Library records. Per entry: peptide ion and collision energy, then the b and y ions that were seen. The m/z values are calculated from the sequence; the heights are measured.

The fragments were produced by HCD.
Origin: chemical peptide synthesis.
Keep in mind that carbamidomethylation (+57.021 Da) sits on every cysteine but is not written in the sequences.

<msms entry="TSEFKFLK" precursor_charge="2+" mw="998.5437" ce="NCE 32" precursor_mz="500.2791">
<mz_array>147.113 189.087 260.197 318.130 341.718 406.239 407.265 449.755 465.198 535.360 593.293 682.429 740.361 811.471 853.445 898.503</mz_array>
<intensity_array>82 66 21 13 8 14 31 100 8 24 10 62 16 71 13 34</intensity_array>
<label>"y1" "b2" "y2" "b3" "y5++" "y6++" "y3" "y7++" "b4" "y4" "b5" "y5" "b6" "y6" "b7" "y7"</label>
</msms>

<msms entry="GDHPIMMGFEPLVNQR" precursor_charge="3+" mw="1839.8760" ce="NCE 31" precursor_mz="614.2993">
<mz_array>175.119 310.115 363.716 417.220 516.289 520.251 629.373 651.292 726.426 782.332 839.354 855.468 986.422 1115.465</mz_array>
<intensity_array>10 4 37 15 35 3 20 8 100 4 25 9 18 11</intensity_array>
<label>"y1" "b3" "y6++" "y3" "y4" "b5" "y5" "b6" "y6" "b7" "b8" "y7" "b9" "b10"</label>
</msms>

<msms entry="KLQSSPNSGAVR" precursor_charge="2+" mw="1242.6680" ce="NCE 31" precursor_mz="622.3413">
<mz_array>175.119 242.186 274.187 345.224 350.690 370.245 394.206 402.246 457.277 489.278 501.752 544.309 558.294 603.321 700.374 755.405 787.406 842.437 874.438 970.495 1002.496 1069.564 1115.580</mz_array>
<intensity_array>19 21 3 2 8 21 2 6 7 6 10 19 4 5 92 3 42 2 100 5 97 9 59</intensity_array>
<label>"y1" "b2" "y2" "y3" "y7++" "b3" "y8++" "y4" "b4" "y5" "y10++" "b5" "y11++" "y6" "y7" "b7" "y8" "b8" "y9" "b10" "y10" "b11" "y11"</label>
</msms>

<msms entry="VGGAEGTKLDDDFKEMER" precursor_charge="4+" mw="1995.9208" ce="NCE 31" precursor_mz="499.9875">
<mz_array>157.097 175.119 214.119 285.156 304.162 346.673 420.208 435.202 477.721 528.584 535.235 564.245 571.598 572.267 592.748 595.277 608.277 614.284 633.291 649.290 692.340 700.362 713.338 763.861 792.372 839.408 856.893 892.412 954.435 1069.462 1184.489 1297.573</mz_array>
<intensity_array>13 15 3 2 3 16 63 17 13 8 14 60 8 4 5 13 3 25 100 13 19 1 12 6 26 7 9 5 2 2 5 3</intensity_array>
<label>"b2" "y1" "b3" "b4" "y2" "y5++" "y6++" "y3" "y7++" "y13+++" "y8++" "y4" "y14+++" "b7" "y9++" "y15+++" "b17+++" "y16+++" "y17+++" "y10++" "y5" "b8" "y11++" "y12++" "y13++" "y6" "y14++" "y15++" "y7" "y8" "y9" "y10"</label>
</msms>

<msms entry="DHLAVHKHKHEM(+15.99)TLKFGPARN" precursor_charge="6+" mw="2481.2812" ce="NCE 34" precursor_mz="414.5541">
<mz_array>127.050 133.061 229.130 253.093 257.640 289.162 337.174 360.199 366.177 395.222 401.222 437.214 451.764 457.252 514.273 533.799 536.283 565.291 602.328 661.342 673.342</mz_array>
<intensity_array>1 38 13 71 2 38 2 100 23 7 11 22 4 21 21 4 12 9 6 12 5</intensity_array>
<label>"b2++" "y1" "y4++" "b2" "y5++" "y2" "b6++" "y3" "b3" "y7++" "b7++" "b4" "y8++" "y4" "y5" "b9++" "b5" "b14+++" "b10++" "y6" "b6"</label>
</msms>

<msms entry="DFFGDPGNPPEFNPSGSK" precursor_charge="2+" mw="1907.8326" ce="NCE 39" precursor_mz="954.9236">
<mz_array>147.113 234.145 263.103 291.166 378.198 410.171 467.193 475.251 481.733 530.259 582.219 589.294 664.318 736.362 850.337 865.405 962.458 1059.510 1327.628</mz_array>
<intensity_array>12 8 43 17 19 5 6 100 10 19 3 28 2 21 2 7 33 86 3</intensity_array>
<label>"y1" "y2" "b2" "y3" "y4" "b3" "b4" "y5" "y9++" "y10++" "b5" "y6" "y13++" "y7" "b8" "y8" "y9" "y10" "y13"</label>
</msms>

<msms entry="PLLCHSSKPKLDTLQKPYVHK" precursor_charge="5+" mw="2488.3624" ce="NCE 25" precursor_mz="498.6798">
<mz_array>147.113 211.144 284.172 311.163 322.182 324.228 354.679 383.240 383.546 398.195 421.241 447.922 450.259 459.583 462.242 484.259 493.266 506.801 522.972 530.961 546.303 557.324 573.647 574.816 594.681 614.838 616.345 621.318 623.691 643.356 669.378 671.380 736.073 771.451 783.954 795.937 859.967</mz_array>
<intensity_array>46 43 12 40 78 9 19 4 27 5 22 7 4 45 12 23 36 7 14 42 17 38 50 18 24 21 10 10 49 100 12 22 9 9 10 20 15</intensity_array>
<label>"y1" "b2" "y2" "b5++" "y5++" "b3" "b6++" "y3" "b10+++" "b7++" "b11+++" "y11+++" "y7++" "b12+++" "b8++" "b4" "b13+++" "y8++" "y13+++" "b14+++" "y4" "y9++" "b15+++" "b10++" "y15+++" "y10++" "b16+++" "b5" "y16+++" "y5" "y17+++" "y11++" "b19+++" "y6" "y13++" "b14++" "b15++"</label>
</msms>

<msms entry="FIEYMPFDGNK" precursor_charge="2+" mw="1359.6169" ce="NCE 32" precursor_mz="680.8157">
<mz_array>147.113 261.156 261.160 318.177 339.166 390.202 433.204 553.266 580.273 677.325 808.366 971.429 1100.472 1100.476 1213.556</mz_array>
<intensity_array>6 42 42 18 9 21 14 2 6 100 30 25 50 50 3</intensity_array>
<label>"y1" "y2" "b2" "y3" "y6++" "b3" "y4" "b4" "y5" "y6" "y7" "y8" "y9" "b9" "y10"</label>
</msms>

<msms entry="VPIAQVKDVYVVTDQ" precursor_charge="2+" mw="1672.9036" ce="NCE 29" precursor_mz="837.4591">
<mz_array>147.076 197.128 262.103 310.213 363.151 381.250 426.253 462.219 475.787 509.308 557.319 561.288 606.853 608.377 656.387 706.911 724.351 736.472 764.424 787.925 851.499 950.567 1066.542 1113.630 1165.610 1212.699 1293.668 1311.767 1364.706 1412.815 1477.790 1527.842 1574.842</mz_array>
<intensity_array>100 22 85 13 68 13 2 34 6 35 26 7 39 37 16 9 3 8 12 2 16 27 4 33 4 51 4 38 6 8 2 7 1</intensity_array>
<label>"y1" "b2" "y2" "b3" "y3" "b4" "b8++" "y4" "b9++" "b5" "b10++" "y5" "b11++" "b6" "b12++" "b13++" "y6" "b7" "b14++" "y14++" "b8" "b9" "y9" "b10" "y10" "b11" "y11" "b12" "y12" "b13" "y13" "b14" "y14"</label>
</msms>

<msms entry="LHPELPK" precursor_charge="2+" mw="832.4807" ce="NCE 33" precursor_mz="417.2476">
<mz_array>147.113 244.166 251.150 292.176 357.250 360.706 477.246 486.292 583.345 590.330 720.404</mz_array>
<intensity_array>28 74 100 4 16 22 7 2 86 4 2</intensity_array>
<label>"y1" "y2" "b2" "y5++" "y3" "y6++" "b4" "y4" "y5" "b5" "y6"</label>
</msms>